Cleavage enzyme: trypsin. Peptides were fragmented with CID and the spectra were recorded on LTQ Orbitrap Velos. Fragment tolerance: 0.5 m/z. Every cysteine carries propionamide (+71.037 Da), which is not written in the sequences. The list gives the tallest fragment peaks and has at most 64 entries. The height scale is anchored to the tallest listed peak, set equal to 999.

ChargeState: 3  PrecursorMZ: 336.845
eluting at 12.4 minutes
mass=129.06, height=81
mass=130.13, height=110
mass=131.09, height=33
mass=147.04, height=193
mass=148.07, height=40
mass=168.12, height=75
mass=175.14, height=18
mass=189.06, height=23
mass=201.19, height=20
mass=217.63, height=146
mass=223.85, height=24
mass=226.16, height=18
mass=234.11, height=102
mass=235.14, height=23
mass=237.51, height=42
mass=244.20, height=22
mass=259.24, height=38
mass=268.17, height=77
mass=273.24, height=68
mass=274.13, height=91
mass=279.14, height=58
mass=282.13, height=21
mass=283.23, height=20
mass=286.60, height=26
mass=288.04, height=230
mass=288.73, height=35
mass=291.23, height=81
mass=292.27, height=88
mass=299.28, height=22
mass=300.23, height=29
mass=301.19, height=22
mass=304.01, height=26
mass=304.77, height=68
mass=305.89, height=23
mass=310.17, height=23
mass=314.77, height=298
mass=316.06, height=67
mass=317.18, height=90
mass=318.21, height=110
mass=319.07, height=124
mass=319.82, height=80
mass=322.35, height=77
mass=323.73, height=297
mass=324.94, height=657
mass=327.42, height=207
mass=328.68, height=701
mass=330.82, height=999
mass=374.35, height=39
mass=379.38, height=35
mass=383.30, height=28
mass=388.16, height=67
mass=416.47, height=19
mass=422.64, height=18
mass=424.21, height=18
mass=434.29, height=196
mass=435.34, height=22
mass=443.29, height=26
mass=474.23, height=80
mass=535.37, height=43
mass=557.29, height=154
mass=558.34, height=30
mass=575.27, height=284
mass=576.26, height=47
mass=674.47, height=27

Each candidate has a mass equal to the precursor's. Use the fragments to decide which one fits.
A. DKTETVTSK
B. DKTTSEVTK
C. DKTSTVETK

The answer is A. Matched b and y ion counts: 15 for A, 5 for B and 5 for C.

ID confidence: 99%
Assignments: 129.06 (y1-H2O), 130.13 (y1-NH3), 147.04 (y1), 217.63 (y4++), 234.11 (y2), 244.20 (b2), 268.17 (y5++), 288.04 (b5++), 317.18 (a3 or y3-H2O), 318.21 (y3-NH3), 323.73 (y6-H2O++), 328.68 (b6-H2O++), 330.82 (precursor-H2O+++), 383.30 (y7++), 388.16 (b7++), 434.29 (y4), 435.34 (y4 13C), 474.23 (b4), 535.37 (y5), 557.29 (b5-H2O), 558.34 (b5-H2O 13C), 575.27 (b5), 576.26 (b5 13C), 674.47 (b6)